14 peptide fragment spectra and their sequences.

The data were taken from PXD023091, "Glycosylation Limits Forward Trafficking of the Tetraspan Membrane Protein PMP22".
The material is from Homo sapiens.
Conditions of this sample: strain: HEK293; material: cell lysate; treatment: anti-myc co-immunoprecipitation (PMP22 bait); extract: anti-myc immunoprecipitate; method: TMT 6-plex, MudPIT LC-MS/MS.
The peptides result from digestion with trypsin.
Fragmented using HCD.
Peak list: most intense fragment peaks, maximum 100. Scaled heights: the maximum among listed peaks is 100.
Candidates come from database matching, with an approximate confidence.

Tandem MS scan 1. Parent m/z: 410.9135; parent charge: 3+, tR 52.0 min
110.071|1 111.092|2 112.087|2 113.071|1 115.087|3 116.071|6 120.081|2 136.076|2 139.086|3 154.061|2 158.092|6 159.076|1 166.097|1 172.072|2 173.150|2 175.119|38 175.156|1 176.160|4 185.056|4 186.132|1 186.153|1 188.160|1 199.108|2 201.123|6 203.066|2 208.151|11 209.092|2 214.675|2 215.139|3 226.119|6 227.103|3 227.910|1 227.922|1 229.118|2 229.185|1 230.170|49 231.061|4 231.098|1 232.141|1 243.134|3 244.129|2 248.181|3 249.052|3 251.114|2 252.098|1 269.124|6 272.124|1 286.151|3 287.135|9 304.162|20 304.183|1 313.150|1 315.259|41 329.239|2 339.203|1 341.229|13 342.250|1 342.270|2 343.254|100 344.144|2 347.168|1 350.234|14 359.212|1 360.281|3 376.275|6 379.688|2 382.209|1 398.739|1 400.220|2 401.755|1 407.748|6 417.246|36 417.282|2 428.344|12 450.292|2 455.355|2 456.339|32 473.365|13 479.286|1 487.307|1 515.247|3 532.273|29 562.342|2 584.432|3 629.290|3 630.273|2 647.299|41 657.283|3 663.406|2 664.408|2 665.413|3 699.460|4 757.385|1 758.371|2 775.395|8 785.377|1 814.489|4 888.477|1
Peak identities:
112.09: imm R-NH3
158.09: y1-NH3
175.12: y1
230.17: whole tag
286.15: y2-H2O
287.14: y2-NH3
304.16: y2
341.23: b4-H2O²⁺
344.14: int(DDI)
350.23: b4²⁺
398.74: b5-H2O²⁺
400.22: y3-NH3
407.75: b5²⁺
417.25: y3
515.25: y4-NH3
532.27: y4
584.43: b3
629.29: y5-H2O
630.27: y5-NH3
647.30: y5
699.46: b4
814.49: b5
Proposed sequence: LIK(tmt)DDIER [0.99]
Intensity explained: 44%
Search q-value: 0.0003

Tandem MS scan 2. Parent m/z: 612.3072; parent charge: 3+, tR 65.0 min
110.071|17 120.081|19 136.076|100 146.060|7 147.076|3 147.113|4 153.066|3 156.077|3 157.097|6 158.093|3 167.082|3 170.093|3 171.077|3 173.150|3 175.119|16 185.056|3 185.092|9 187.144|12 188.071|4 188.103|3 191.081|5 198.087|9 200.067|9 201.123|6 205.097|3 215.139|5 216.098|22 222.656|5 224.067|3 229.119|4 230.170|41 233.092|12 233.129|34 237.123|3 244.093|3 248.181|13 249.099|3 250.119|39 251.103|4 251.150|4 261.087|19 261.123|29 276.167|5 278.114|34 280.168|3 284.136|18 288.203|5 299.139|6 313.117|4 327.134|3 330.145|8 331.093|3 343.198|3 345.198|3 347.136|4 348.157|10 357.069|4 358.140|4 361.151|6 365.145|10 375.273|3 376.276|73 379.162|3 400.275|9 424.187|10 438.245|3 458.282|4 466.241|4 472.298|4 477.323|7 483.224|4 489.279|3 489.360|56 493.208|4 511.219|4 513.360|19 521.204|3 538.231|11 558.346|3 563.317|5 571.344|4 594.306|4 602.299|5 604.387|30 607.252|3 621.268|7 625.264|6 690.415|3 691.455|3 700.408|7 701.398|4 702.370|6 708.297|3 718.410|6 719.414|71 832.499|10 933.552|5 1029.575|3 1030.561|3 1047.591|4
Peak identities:
136.08: imm Y
157.10: int(SP-CO)
167.08: int(SP-H2O)
185.09: int(SP)
187.14: int(TI-CO)
188.10: int(NT-CO)
198.09: int(NT-H2O)
201.12: int(ID-CO)
215.14: int(TI)
216.10: int(NT)
229.12: int(ID)
230.17: whole tag
233.09: int(YS-H2O)
233.13: int(PY-CO)
250.12: a2
251.10: int(YS)
261.09: b2-NH3
261.12: int(PY)
278.11: b2
299.14: int(YY-CO)
327.13: int(YY)
330.15: int(YSP-H2O)
347.14: b3-H2O
348.16: int(YSP)
361.15: int(YNT-H2O)
365.15: b3
376.28: y1
379.16: int(YNT)
424.19: int(PYY)
489.36: y2
511.22: int(YSPY)
538.23: int(PYYN)
604.39: y3
607.25: b5-H2O
625.26: b5
701.40: y4-H2O
719.41: y4
832.50: y5
933.55: y6
1029.58: y7-H2O
1030.56: y7-NH3
1047.59: y7
Proposed sequence: NYSPYYNTIDDLK(tmt) [0.99]
Intensity explained: 70%
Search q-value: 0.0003

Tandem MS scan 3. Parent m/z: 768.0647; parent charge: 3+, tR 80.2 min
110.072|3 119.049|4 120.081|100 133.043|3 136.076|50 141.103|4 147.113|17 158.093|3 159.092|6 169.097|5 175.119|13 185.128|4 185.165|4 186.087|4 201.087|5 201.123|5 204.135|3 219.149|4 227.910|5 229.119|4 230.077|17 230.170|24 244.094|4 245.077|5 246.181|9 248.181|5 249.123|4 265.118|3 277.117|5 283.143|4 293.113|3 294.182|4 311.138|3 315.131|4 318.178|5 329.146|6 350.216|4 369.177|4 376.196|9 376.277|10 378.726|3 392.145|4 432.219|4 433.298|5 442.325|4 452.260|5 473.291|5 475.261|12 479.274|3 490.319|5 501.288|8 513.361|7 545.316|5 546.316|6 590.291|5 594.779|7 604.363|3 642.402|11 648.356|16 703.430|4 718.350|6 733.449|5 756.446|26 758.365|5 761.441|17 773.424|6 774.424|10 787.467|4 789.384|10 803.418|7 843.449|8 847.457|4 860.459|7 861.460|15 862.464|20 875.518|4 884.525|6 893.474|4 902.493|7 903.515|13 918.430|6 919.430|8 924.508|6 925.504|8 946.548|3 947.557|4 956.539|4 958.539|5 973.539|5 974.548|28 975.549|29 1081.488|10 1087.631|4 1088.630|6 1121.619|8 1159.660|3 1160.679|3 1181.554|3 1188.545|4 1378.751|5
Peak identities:
120.08: imm F
136.08: imm Y
158.09: y1-NH3
175.12: y1
230.17: whole tag
244.09: int(EGG)
311.14: int(EAQ-H2O)
315.13: int(AQD)
329.15: int(EAQ)
376.20: y4
442.33: b2
475.26: y5
513.36: b3
590.29: y6
642.40: b4
718.35: y7
756.45: b6
789.38: y8
875.52: a7
903.52: b7
918.43: y9
919.43: y9 M+1
956.54: b8-H2O
974.55: b8
975.55: b8 M+1
1081.49: y10
1121.62: b9
Proposed sequence: (tmt)-VLAEGGFAFVYEAQDVGSGR as its M+1 isotope [0.99]
Intensity explained: 49%
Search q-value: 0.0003

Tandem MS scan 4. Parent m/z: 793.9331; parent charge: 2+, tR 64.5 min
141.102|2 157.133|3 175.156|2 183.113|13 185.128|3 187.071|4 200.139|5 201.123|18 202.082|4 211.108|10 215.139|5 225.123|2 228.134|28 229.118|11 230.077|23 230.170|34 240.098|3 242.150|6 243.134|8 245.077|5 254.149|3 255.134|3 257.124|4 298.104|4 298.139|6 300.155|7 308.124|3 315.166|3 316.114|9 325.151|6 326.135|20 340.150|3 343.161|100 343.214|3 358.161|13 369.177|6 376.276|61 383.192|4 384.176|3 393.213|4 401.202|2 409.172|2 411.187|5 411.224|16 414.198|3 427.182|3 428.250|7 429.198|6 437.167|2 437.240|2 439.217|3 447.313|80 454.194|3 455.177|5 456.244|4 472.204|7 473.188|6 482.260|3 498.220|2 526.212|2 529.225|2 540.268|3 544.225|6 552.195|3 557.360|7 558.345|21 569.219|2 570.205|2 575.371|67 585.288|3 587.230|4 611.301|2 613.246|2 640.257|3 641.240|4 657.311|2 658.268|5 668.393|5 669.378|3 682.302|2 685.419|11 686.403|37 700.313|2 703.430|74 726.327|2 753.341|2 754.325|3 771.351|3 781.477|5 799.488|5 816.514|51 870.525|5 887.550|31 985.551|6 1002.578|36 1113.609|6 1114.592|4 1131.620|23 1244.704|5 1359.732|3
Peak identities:
157.13: int(AL-CO)
185.13: int(AL)
187.07: int(DA)
200.14: a2
201.12: int(DL-CO)
202.08: int(ND-CO)
211.11: b2-NH3
215.14: int(LE-CO)
225.12: int(LE-H2O)
228.13: b2
229.12: int(DL)
230.08: int(ND)
230.17: whole tag
242.15: int(LQ)
243.13: int(LE)
245.08: int(ED)
257.12: int(QQ)
298.10: int(EDA-H2O)
300.16: int(DAL)
315.17: a3
316.11: int(EDA)
325.15: b3-H2O
326.14: b3-NH3
340.15: int(DLE-H2O)
343.16: b3
358.16: int(DLE)
376.28: y1
428.25: a4
429.20: int(LEDA)
439.22: b4-NH3
447.31: y2
456.24: b4
472.20: int(NDLE)
473.19: int(DLED)
557.36: y3-H2O
558.35: y3-NH3
575.37: y3
585.29: b5
682.30: b6-H2O
685.42: y4-H2O
686.40: y4-NH3
700.31: b6
703.43: y4
753.34: b7-H2O
754.33: b7-NH3
771.35: b7
799.49: y5-NH3
816.51: y5
870.53: y6-NH3
887.55: y6
985.55: y7-NH3
1002.58: y7
1113.61: y8-H2O
1114.59: y8-NH3
1131.62: y8
1244.70: y9
1359.73: y10
Proposed sequence: LNDLEDALQQAK(tmt) [0.99]
Intensity explained: 85%
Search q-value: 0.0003

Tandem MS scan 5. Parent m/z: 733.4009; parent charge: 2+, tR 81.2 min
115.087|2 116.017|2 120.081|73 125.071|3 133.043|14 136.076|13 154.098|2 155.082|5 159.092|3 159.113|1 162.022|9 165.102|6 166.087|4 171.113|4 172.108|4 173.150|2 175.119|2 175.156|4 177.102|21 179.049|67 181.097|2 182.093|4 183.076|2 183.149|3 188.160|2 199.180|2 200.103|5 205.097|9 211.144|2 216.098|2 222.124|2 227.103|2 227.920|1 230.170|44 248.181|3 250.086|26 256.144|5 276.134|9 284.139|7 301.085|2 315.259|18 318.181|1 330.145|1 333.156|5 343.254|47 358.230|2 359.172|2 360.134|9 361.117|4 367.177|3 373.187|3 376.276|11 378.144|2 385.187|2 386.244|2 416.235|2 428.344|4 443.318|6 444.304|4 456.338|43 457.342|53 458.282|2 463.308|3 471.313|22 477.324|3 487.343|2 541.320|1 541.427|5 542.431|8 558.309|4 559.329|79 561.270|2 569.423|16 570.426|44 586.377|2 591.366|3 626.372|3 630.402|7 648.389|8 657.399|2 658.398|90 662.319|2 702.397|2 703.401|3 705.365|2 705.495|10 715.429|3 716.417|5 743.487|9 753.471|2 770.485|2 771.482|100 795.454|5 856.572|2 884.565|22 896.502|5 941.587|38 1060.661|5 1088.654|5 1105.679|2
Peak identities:
120.08: imm F
133.04: imm C(cam)
171.11: int(IG)
172.11: int(QA-CO)
177.10: int(GF-CO)
179.05: y1
200.10: int(QA)
205.10: int(GF)
230.17: whole tag
250.09: y2
276.13: int(FQ)
315.26: a1
318.18: int(IGF)
333.16: int(GFQ)
343.25: b1
360.13: y3-H2O
361.12: y3-NH3
378.14: y3
444.30: b2
541.32: b3-H2O
559.33: b3
630.40: a4
658.40: b4
743.49: a5
753.47: b5-H2O
771.48: b5
856.57: a6
884.57: b6
941.59: b7
1060.66: a8
1088.65: b8
Proposed sequence: (tmt)-ITDVIIGFQAC(cam) [0.99]
Intensity explained: 64%
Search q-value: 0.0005

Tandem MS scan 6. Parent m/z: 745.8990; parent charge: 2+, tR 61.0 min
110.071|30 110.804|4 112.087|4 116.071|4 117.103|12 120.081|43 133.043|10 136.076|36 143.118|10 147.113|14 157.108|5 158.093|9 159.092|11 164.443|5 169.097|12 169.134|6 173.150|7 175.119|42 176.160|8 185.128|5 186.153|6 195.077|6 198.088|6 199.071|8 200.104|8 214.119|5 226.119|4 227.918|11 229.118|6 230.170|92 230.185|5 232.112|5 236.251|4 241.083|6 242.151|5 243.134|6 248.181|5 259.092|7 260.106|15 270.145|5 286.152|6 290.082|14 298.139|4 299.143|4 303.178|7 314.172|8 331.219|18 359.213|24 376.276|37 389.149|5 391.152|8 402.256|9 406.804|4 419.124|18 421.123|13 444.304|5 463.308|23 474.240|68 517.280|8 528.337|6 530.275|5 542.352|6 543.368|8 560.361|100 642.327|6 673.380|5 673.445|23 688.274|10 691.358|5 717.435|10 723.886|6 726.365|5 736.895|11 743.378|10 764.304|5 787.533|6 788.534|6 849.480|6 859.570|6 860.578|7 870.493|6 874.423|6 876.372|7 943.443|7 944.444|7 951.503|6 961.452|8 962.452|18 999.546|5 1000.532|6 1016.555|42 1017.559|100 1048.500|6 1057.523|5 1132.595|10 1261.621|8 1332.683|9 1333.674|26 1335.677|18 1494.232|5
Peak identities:
112.09: imm R-NH3
157.11: y1-H2O
158.09: y1-NH3
175.12: y1
230.17: whole tag
270.15: int(PAT)
286.15: y2-NH3
303.18: y2
331.22: a1
359.21: b1
474.24: b2
642.33: b4
743.38: b5
874.42: b6
943.44: b7-H2O
944.44: b7-H2O M+1
961.45: b7
962.45: b7 M+1
1016.56: y9
1017.56: y9 M+1
Proposed sequence: (tmt)-EDPATMSLLQR as its M+1 isotope [0.99]
Intensity explained: 36%
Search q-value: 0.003

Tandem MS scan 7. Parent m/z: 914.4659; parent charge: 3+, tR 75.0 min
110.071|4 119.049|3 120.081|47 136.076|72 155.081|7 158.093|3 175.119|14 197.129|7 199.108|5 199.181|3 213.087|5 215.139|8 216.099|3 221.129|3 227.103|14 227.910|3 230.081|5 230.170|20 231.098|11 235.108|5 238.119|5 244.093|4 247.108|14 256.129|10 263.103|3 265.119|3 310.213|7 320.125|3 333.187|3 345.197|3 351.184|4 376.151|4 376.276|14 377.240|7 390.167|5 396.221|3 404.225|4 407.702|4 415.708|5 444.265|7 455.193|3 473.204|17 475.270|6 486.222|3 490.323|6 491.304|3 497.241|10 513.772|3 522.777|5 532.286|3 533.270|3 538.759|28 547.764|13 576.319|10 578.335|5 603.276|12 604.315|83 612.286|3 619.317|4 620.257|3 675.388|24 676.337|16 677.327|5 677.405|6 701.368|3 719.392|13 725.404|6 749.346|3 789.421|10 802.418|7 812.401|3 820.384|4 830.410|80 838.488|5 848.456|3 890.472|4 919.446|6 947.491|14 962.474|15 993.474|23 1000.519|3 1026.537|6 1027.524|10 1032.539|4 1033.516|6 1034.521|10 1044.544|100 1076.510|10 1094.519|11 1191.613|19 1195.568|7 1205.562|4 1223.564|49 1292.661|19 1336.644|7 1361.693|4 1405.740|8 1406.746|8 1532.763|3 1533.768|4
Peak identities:
120.08: imm F
136.08: imm Y
155.08: int(PG)
158.09: y1-NH3
175.12: y1
197.13: int(LT-H2O)
199.11: int(EP-CO)
213.09: int(TE-H2O)
215.14: int(LT)
216.10: int(SQ)
227.10: int(EP)
230.17: whole tag
231.10: int(TE)
238.12: int(PGT-H2O)
247.11: int(YT-H2O)
256.13: int(PGT)
265.12: int(YT)
333.19: y3
390.17: int(PEY)
404.23: y4
475.27: b3
513.77: y11-H2O²⁺
522.78: y11²⁺
532.29: y5
576.32: a4
604.32: b4
619.32: y6
620.26: int(PEYTE)
676.34: y7
701.37: b5
789.42: y8
802.42: a6
812.40: b6-H2O
830.41: b6
890.47: y9
947.49: y10
993.47: b7
1026.54: y11-H2O
1027.52: y11-NH3
1044.54: y11
1076.51: b8-H2O
1094.52: b8
1191.61: y12
1195.57: a9
1205.56: b9-H2O
1223.56: b9
1292.66: y13
1336.64: b10
1405.74: y14
1406.75: y14 M+1
1532.76: b12-H2O
1533.77: b12-H2O M+1
Proposed sequence: (tmt)-GTSEPEYTEILTFPGTLGSQASAR [0.99]
Intensity explained: 72%
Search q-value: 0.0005

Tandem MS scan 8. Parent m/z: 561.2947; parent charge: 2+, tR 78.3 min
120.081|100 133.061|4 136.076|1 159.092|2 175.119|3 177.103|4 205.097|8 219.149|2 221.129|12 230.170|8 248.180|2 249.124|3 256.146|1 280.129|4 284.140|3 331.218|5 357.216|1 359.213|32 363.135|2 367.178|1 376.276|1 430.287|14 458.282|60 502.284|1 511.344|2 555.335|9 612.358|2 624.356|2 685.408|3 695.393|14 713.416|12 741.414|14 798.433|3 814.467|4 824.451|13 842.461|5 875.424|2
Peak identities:
120.08: imm F
133.06: y2
159.09: imm W
177.10: int(FG-CO)
205.10: int(FG)
221.13: int(TF-CO)
230.17: whole tag
249.12: int(TF)
256.15: int(PW-CO)
280.13: y3
284.14: int(PW)
331.22: a1
359.21: b1
430.29: a2
458.28: b2
555.34: b3
713.42: a4
741.41: b4
814.47: a5
824.45: b5-H2O
842.46: b5
Proposed sequence: (tmt)-EVPWTFGG [0.99]
Intensity explained: 88%
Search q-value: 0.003

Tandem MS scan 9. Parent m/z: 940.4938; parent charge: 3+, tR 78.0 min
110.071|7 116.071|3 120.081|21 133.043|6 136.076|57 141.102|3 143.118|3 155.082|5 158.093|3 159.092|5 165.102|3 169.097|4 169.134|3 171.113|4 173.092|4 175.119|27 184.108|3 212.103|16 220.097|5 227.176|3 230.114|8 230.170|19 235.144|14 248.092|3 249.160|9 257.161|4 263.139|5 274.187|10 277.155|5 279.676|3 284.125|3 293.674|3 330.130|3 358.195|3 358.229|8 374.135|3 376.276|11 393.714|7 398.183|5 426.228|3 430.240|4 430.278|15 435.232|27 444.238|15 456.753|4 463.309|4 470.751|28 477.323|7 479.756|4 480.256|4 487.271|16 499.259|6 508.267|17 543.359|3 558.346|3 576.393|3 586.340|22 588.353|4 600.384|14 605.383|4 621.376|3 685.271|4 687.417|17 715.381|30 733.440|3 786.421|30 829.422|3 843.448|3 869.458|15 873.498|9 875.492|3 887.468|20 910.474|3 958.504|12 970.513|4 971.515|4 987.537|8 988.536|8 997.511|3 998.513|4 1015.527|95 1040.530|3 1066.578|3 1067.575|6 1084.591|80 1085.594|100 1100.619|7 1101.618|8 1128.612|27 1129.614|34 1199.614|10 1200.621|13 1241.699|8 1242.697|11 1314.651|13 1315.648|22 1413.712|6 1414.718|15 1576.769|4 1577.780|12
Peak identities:
136.08: imm Y
143.12: int(GL-CO)
155.08: int(AT-H2O)
158.09: y1-NH3
159.09: imm W
171.11: int(GL)
173.09: int(AT)
175.12: y1
184.11: int(PN-CO)
212.10: int(PN)
227.18: int(LL)
230.11: int(TAG)
230.17: whole tag
235.14: int(YV-CO)
249.16: int(LY-CO)
257.16: y2-NH3
263.14: int(YV)
274.19: y2
277.16: int(LY)
330.13: int(VDD)
358.23: b1
398.18: int(PNW)
430.28: y4
487.27: b2
543.36: y5
558.35: a3
586.34: b3
600.38: y6
687.42: y7
715.38: b4
786.42: b5
869.46: b6-H2O
873.50: y8
887.47: b6
958.50: b7
970.51: y9-NH3
971.52: y9-NH3 M+1
987.54: y9
988.54: y9 M+1
997.51: b8-H2O
998.51: b8-H2O M+1
1015.53: b8
1066.58: y10-H2O
1067.58: y10-H2O M+1
1084.59: y10
1085.59: y10 M+1
1100.62: a9
1101.62: a9 M+1
1128.61: b9
1129.61: b9 M+1
1199.61: y11
1200.62: y11 M+1
1241.70: b10
1242.70: b10 M+1
1314.65: y12
1315.65: y12 M+1
1413.71: y13
1414.72: y13 M+1
1576.77: y14
1577.78: y14 M+1
Proposed sequence: (tmt)-QEVEATAGLLYVDDPNWSGIGVVR as its M+2 isotope [0.99]
Intensity explained: 79%
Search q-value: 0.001

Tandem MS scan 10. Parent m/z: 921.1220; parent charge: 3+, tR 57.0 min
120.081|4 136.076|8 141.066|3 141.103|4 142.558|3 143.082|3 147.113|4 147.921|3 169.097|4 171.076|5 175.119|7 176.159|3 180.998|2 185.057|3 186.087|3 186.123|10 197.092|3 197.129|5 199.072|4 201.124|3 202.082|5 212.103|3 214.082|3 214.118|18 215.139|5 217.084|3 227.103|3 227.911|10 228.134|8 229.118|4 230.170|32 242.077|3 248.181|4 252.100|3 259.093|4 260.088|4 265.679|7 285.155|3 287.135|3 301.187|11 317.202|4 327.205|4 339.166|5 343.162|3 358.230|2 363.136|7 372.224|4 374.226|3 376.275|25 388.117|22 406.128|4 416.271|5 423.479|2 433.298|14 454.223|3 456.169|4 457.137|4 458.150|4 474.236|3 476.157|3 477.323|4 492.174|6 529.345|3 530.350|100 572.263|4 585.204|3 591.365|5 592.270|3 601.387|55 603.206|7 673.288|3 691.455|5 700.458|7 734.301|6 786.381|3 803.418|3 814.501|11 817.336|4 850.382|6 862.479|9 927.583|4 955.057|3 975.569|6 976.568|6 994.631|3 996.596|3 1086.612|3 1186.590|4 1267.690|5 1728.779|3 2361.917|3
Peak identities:
141.10: int(AP-CO)
169.10: int(AP)
186.09: int(GQ)
186.12: int(VN-CO)
197.13: int(LT-H2O)
201.12: int(VE-CO)
202.08: int(NS)
214.12: int(VN)
215.14: int(LT)
228.13: int(IN)
229.12: int(VE)
230.17: whole tag
242.08: int(SGD-H2O)
259.09: b2
260.09: int(SGD)
265.68: y3²⁺
285.16: int(NVA)
287.14: int(TGQ)
327.21: int(INV)
343.16: int(NVE)
363.14: int(M(ox)SQ)
376.28: y1
388.12: b3-H2O
406.13: b3
416.27: y2-NH3
433.30: y2
492.17: int(EM(ox)SQ)
530.35: y3
601.39: y4
603.21: b5-H2O
700.46: y5
734.30: b6
814.50: y6
817.34: b7-H2O
927.58: y7
Proposed sequence: EEM(ox)SQLTGQNSGDVNVEINVAPGK(tmt) [0.90]
Intensity explained: 64%
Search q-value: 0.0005

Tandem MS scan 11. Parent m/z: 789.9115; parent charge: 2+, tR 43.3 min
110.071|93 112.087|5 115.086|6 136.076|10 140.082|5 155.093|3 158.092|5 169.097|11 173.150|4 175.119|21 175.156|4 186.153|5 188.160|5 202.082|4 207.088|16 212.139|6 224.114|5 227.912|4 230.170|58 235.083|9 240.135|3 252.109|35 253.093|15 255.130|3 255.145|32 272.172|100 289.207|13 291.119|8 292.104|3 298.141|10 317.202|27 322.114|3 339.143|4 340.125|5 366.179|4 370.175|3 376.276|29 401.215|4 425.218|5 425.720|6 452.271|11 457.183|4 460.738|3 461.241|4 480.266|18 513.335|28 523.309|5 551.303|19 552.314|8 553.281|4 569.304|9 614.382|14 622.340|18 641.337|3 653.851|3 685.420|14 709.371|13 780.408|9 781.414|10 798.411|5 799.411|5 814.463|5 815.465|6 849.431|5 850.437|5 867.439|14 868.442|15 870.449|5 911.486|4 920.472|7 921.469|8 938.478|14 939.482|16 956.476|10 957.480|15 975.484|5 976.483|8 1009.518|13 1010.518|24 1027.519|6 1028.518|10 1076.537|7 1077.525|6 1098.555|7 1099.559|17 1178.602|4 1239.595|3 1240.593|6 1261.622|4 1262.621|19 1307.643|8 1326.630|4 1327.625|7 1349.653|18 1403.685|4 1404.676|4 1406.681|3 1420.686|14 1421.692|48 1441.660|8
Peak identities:
112.09: imm R-NH3
136.08: imm Y
158.09: y1-NH3
175.12: y1
230.17: whole tag
240.14: int(AAP)
255.15: y2-NH3
272.17: y2
289.21: a1
298.14: int(PAE)
317.20: b1
401.22: y3
452.27: a2
480.27: b2
523.31: a3
551.30: b3
569.30: y5
622.34: b4
709.37: b5
780.41: b6
781.41: b6 M+1
798.41: y8
799.41: y8 M+1
849.43: b7-H2O
850.44: b7-H2O M+1
867.44: b7
868.44: b7 M+1
920.47: b8-H2O
921.47: b8-H2O M+1
938.48: b8
939.48: b8 M+1
956.48: y10
957.48: y10 M+1
1009.52: b9
1010.52: b9 M+1
1027.52: y11
1028.52: y11 M+1
1098.56: y12
1099.56: y12 M+1
1261.62: y13
1262.62: y13 M+1
Proposed sequence: (tmt)-SYAASASAAPAEPR as its M+1 isotope [0.99]
Intensity explained: 52%
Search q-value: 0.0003

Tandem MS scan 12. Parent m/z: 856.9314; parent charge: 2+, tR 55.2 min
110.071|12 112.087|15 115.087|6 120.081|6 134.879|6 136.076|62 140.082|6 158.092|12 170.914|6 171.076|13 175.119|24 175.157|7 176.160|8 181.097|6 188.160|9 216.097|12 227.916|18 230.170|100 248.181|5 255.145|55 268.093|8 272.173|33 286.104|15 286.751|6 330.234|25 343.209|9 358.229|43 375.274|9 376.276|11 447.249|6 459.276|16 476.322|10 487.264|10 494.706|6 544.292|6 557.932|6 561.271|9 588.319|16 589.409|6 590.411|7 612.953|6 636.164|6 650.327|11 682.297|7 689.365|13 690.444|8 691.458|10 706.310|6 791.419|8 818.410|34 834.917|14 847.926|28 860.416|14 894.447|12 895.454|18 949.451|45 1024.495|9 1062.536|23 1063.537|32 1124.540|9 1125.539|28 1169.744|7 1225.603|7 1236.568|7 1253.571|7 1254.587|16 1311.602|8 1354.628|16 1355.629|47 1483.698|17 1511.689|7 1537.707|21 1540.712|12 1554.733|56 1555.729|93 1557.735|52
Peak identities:
112.09: imm R-NH3
136.08: imm Y
158.09: y1-NH3
175.12: y1
216.10: int(GSA)
230.17: whole tag
255.15: y2-NH3
272.17: y2
330.23: a1
343.21: y3
358.23: b1
459.28: b2
487.26: y5
588.32: b3
650.33: y6
689.37: b4
818.41: b5
894.45: y8
895.45: y8 M+1
949.45: b6
1062.54: b7
1063.54: b7 M+1
1124.54: y10
1125.54: y10 M+1
1225.60: b8
1236.57: y11-NH3
1354.63: y12
1355.63: y12 M+1
Proposed sequence: (tmt)-QTETEMLYGSAPR as its M+1 isotope [0.99]
Intensity explained: 54%
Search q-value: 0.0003

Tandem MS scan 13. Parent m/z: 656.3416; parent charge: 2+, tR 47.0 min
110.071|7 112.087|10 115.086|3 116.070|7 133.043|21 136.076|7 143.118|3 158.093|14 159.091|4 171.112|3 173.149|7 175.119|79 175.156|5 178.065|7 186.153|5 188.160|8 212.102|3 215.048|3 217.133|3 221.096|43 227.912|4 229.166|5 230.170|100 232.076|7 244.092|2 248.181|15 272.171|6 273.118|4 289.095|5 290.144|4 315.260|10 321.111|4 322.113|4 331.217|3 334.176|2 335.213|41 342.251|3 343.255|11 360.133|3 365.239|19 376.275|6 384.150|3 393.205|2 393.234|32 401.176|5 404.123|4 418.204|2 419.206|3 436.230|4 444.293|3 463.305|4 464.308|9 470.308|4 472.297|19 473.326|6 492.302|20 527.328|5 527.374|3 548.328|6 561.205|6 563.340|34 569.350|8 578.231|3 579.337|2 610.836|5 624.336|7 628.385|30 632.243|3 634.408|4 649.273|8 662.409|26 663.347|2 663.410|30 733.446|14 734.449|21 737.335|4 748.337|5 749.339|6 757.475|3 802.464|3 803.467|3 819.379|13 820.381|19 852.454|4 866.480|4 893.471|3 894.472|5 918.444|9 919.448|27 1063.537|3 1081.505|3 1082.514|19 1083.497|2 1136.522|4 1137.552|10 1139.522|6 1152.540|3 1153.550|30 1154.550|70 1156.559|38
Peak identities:
112.09: imm R-NH3
133.04: imm C(cam)
136.08: imm Y
158.09: y1-NH3
175.12: y1
230.17: whole tag
273.12: y2-NH3
290.14: y2
360.13: int(AC(cam)Q)
365.24: a1
393.23: b1
401.18: y3-NH3
404.12: int(C(cam)QD)
418.20: y3
464.31: a2
492.30: b2
561.21: y4-NH3
563.34: b3
578.23: y4
632.24: y5-NH3
634.41: a4
649.27: y5
662.41: b4
663.41: b4 M+1
733.45: b5
734.45: b5 M+1
748.34: y6
749.34: y6 M+1
819.38: y7
820.38: y7 M+1
893.47: b6
894.47: b6 M+1
918.44: y8
919.45: y8 M+1
Proposed sequence: (tmt)-YVAVAC(cam)QDR as its M+1 isotope [0.99]
Intensity explained: 50%
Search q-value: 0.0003

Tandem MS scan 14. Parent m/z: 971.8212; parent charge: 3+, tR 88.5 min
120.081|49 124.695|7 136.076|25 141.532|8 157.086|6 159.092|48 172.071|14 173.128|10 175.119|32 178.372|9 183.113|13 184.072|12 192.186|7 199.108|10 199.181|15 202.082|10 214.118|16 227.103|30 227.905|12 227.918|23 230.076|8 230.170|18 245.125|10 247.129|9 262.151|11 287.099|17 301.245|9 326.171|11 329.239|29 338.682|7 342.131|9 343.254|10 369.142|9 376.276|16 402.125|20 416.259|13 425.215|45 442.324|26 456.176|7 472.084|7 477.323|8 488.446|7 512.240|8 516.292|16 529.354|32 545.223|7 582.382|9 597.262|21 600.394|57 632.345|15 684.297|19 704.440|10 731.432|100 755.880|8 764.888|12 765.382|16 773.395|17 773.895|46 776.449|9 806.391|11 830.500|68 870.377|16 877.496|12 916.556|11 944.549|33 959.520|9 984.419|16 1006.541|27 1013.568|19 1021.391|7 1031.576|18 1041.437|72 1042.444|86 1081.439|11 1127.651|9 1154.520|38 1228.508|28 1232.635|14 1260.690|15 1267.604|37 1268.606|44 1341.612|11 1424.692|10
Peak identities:
136.08: imm Y
159.09: imm W
172.07: int(NG)
175.12: y1
184.07: int(NS-H2O)
202.08: int(NS)
214.12: int(VN)
230.08: int(DN)
230.17: whole tag
245.13: y2-NH3
262.15: y2
287.10: int(DNG)
301.25: a1
329.24: b1
402.13: int(DDNG)
425.22: y3
442.32: b2
529.35: b3
582.38: b4-H2O
597.26: y5
600.39: b4
684.30: y6
731.43: b5
830.50: b6
870.38: y7
944.55: b7
984.42: y8
1013.57: b8-H2O
1031.58: b8
1041.44: y9
1042.44: y9 M+1
1154.52: y10
1267.60: y11
1268.61: y11 M+1
Proposed sequence: (tmt)-VISAMVNSLDDNGVLIGNWSGDYSR as its M+2 isotope [0.98]
Intensity explained: 61%
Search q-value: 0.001